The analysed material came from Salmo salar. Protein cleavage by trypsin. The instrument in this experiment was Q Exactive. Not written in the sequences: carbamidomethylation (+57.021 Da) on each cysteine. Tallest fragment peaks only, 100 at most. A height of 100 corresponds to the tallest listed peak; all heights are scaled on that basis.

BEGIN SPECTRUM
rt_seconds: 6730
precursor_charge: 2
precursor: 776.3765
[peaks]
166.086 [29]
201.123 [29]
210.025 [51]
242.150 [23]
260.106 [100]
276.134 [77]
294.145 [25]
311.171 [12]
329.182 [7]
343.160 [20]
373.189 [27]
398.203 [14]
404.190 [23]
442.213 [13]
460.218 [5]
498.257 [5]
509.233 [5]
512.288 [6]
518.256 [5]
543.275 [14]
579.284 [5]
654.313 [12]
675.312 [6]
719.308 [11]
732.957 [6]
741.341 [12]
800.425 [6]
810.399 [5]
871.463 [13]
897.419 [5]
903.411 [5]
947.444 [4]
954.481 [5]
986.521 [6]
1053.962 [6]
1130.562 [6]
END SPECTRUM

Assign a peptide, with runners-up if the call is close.
MQLSQSLDNLQQF - 99%

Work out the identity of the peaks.
  166.086 y1
  294.145 y2
  260.106 b2
  373.189 b3
  460.218 b4
  675.312 b6
  276.134 y2-H2O
  404.190 y3-H2O
  518.256 y4-NH3
  947.444 y8-NH3
  442.213 b4-H2O
  311.171 internal-QLS-H2O
  329.182 internal-QLS
  343.160 internal-LDN

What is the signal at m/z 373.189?
m/z 373.189 is labelled b3, which refers to the first 3 residues (MQL), charge 1+.

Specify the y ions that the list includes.
y1 and y2.